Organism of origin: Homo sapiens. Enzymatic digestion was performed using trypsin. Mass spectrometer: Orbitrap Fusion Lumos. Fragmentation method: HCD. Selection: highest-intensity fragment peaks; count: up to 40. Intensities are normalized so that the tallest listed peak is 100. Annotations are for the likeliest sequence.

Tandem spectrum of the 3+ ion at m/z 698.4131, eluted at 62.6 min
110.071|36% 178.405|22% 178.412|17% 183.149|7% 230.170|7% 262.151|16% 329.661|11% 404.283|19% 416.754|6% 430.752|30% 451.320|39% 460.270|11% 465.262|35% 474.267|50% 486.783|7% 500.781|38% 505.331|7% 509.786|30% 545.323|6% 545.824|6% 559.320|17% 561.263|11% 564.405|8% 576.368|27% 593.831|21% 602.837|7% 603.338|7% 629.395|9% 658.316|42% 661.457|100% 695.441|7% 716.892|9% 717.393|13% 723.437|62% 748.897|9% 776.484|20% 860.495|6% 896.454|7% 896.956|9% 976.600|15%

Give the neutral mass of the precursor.
From (m/z − 1.00728) × 3 we get 2092.217 Da.

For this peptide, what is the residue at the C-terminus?
Lysine, K.

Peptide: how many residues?
Length: 14 residues.

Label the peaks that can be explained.
451.320 y1 +K[+304.2071]
564.405 y2 +I
661.457 y3 +P
776.484 y4 +D
976.600 y6 +SL
505.331 b2 +[+304.2071]-SI
576.368 b3 +A
723.437 b4 +F
860.495 b5 +H
430.752 b5++
474.267 b6++ +S
509.786 b7++ +A
559.320 b8++ +V
602.837 b9++ +S
716.892 b11++ +LD
465.262 b6-H2O++
500.781 b7-H2O++
593.831 b9-H2O++
695.441 a4
110.071 Imm-H
603.338 b9++ iso1
717.393 b11++ iso1

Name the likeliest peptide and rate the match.
[+304.2071]-SIAFHSAVSLDPIK[+304.2071] [very strong, 99%]

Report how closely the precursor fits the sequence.
The theoretical m/z is 698.4132, which gives an error of -0.1 ppm.

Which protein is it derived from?
Serine-threonine kinase receptor-associated protein (STRAP, Q9Y3F4), residues 205 to 218.

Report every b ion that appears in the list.
b2, b3, b4, b5, b6, b7, b8, b9 and b11.

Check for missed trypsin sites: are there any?
No, none.